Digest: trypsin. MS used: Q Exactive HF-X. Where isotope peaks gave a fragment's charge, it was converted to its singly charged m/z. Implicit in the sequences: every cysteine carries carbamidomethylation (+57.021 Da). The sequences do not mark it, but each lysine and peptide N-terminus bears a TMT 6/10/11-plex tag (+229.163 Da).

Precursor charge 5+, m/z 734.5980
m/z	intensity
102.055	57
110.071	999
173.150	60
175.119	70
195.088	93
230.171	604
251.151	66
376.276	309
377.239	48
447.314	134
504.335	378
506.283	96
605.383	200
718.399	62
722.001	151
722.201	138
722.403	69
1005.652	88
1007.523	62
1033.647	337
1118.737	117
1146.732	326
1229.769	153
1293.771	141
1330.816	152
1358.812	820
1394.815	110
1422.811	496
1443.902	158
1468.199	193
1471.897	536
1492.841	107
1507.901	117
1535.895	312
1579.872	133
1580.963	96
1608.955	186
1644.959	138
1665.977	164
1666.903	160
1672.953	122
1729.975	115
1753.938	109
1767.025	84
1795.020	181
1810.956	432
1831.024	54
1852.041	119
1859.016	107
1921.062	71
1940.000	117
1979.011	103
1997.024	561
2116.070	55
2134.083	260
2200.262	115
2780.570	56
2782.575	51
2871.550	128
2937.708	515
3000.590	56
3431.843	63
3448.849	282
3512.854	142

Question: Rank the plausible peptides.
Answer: FELGKLM(ox)ELHGEGSSSGKATGDETGAK, probability 99%

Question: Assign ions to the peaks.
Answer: imm H 110.071; b8-CH4SO 1358.812; whole tag 230.171; y17 1997.024; b9-CH4SO 1471.897; b8 1422.811; y15 1810.956; y3 504.335; b5 1033.647; b6 1146.732; b9 1535.895; y1 376.276; y18 2134.083; y4 605.383; b10-CH4SO 1608.955; b12-CH4SO 1795.020; b11-CH4SO 1665.977; y13 1666.903; b7-CH4SO 1229.769; b7 1293.771; a10 1644.959; y2 447.314; y12 1579.872; b22-CH4SO 2871.550; b10 1672.953; b13-CH4SO 1852.041; a6 1118.737; y16 1940.000; a9 1507.901; b11 1729.975; a8 1394.815; y14 1753.938; b12 1859.016; y11 1492.841; y17-H2O 1979.011; b2 506.283; int(HG) 195.088; a5 1005.652; int(LH) 251.151; y8 1007.523; imm E 102.055; b23-CH4SO 3000.590; y18-H2O 2116.070; a12 1831.024; b1 377.239